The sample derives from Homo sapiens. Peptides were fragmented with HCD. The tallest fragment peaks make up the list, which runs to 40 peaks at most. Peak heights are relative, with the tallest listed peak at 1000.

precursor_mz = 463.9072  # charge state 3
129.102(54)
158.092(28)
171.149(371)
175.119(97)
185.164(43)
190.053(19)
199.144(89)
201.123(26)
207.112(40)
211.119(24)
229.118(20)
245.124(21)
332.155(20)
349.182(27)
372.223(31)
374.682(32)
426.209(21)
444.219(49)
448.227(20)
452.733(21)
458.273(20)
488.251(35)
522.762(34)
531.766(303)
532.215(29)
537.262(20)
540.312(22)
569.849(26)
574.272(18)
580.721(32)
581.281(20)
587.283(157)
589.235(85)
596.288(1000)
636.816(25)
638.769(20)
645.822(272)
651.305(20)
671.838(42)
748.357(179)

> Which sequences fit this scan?
VVESARPNSTSSR - secure

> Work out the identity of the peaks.
175.119 -> y1, 349.182 -> y3, 537.262 -> y5, 651.305 -> y6, 748.357 -> y7, 374.682 -> y7^2, 452.733 -> y8^2, 488.251 -> y9^2, 531.766 -> y10^2, 596.288 -> y11^2, 645.822 -> y12^2, 199.144 -> b2, 158.092 -> y1-NH3, 245.124 -> y2-NH3, 332.155 -> y3-NH3, 444.219 -> y8-NH3^2, 522.762 -> y10-H2O^2, 587.283 -> y11-H2O^2, 636.816 -> y12-H2O^2, 171.149 -> a2, 201.123 -> int. VE-CO, 229.118 -> int. VE

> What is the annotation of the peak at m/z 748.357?
Ion y7 is the peak at m/z 748.357: the last 7 residues (PNSTSSR), charge 1+.

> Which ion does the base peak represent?
You are looking at y11^2 at m/z 596.288, which corresponds to the last 11 residues (ESARPNSTSSR), charge 2+.

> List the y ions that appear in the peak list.
y1, y3, y5, y6, y7, y8, y9, y10, y11 and y12.